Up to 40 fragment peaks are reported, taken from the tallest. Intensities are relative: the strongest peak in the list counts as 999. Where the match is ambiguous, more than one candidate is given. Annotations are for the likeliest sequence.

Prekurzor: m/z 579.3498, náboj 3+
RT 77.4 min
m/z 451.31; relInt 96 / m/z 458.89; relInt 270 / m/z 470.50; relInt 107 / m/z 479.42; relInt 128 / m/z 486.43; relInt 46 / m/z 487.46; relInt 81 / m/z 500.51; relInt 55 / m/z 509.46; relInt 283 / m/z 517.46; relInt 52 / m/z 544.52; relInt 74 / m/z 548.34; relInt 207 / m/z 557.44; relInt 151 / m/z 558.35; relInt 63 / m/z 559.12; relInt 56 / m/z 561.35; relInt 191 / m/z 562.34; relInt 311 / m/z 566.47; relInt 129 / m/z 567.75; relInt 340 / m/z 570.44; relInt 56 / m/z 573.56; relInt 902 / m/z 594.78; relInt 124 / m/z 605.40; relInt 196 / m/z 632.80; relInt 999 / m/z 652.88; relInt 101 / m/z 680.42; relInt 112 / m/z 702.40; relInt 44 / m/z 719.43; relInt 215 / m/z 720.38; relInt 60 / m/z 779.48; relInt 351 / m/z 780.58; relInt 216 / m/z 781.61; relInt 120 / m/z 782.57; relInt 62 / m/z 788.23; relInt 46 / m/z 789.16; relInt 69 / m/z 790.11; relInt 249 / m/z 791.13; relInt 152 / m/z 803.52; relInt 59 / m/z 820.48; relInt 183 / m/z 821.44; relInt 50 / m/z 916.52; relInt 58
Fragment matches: prec-H2O+++ (573.56), b4 (779.48), b6++ (509.46), b5++ (458.89), b4 M+1 (780.58), y4 (719.43), y2 (548.34), y3 (605.40), y5 (820.48), b7-H2O++ (557.44), b7++ (566.47), y6++ (479.42), b8++ (594.78), b3 (680.42), y1 (451.31), y4 M+1 (720.38), b5 (916.52), b2 (517.46), y5 M+1 (821.44), y4-NH3 (702.40)
Proposed peptide: [TMTpro]-LVYVHTNGPK[TMTpro]
How sure: high, 99%
Other contenders: none
Precursor error: -0.1 ppm
Matched intensity: 54%
Bonds covered: 8 of 9
Species: Homo sapiens
Observed mass: 1735.028 Da
Residues the ladder does not order: L1-V2

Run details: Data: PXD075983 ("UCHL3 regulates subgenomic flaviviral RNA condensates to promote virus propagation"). Origin (species): Homo sapiens. The study asks which host proteins associate with Zika virus subgenomic flaviviral RNA (sfRNA) during infection. HEK293 cells expressing a BoxB-tagged sfRNA or a control RNA motif together with the BASU biotin ligase were infected with Zika virus or mock-infected, and biotinylated proteins were captured on streptavidin and quantified by isobaric-labelled LC-MS/MS. Sample details: strain: HEK293; material: streptavidin pulldown of cell lysate; extract: biotinylated proteins (BASU proximity labelling, streptavidin enrichment); mixed conditions: ZIKV sfRNA-BoxB or control RNA motif, Zika virus or mock infection. The protein sample was treated with trypsin for digestion. The instrument in this experiment was Q Exactive HF; ions were fragmented by CID. Low-resolution MS/MS; allow 0.5 m/z on fragment masses.